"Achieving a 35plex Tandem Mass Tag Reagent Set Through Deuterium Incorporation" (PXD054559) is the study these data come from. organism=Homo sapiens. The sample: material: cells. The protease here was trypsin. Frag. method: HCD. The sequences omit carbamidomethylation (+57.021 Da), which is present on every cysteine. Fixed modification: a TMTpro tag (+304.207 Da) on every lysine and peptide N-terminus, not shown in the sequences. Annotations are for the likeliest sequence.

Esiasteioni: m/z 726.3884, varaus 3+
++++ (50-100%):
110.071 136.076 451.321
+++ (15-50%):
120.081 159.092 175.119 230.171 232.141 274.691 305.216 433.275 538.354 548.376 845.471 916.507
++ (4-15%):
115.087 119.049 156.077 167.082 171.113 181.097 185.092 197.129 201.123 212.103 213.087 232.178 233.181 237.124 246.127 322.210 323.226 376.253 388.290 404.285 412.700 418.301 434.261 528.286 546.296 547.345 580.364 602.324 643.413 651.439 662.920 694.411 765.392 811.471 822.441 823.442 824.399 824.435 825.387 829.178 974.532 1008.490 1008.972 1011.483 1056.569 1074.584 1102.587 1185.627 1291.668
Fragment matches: {"y1": 451.321, "y2": 538.354, "y3": 651.439, "y4": 811.471, "y5": 974.532, "b1": 433.275, "b3": 643.413, "b5": 845.471, "b6": 916.507, "b7": 1102.587, "b8-18": 1185.627, "int. LS": 201.123, "imm(Y)": 136.076, "imm(W)": 159.092, "intact tag": 305.216}
Putative IDs:
1) QPLSDAWTYCISK, near certain
Elemental formula: C86[13C]14H155N19[15N]4O28S
Mass error: -2.3 ppm
Backbone bonds with an ion: 10 of 12
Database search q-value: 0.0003
From protein: Kelch domain-containing protein 2 (KLHDC2, Q9Y2U9)
Position in protein: 292-304
Stretches of unproven order: P2-L3, S4-D5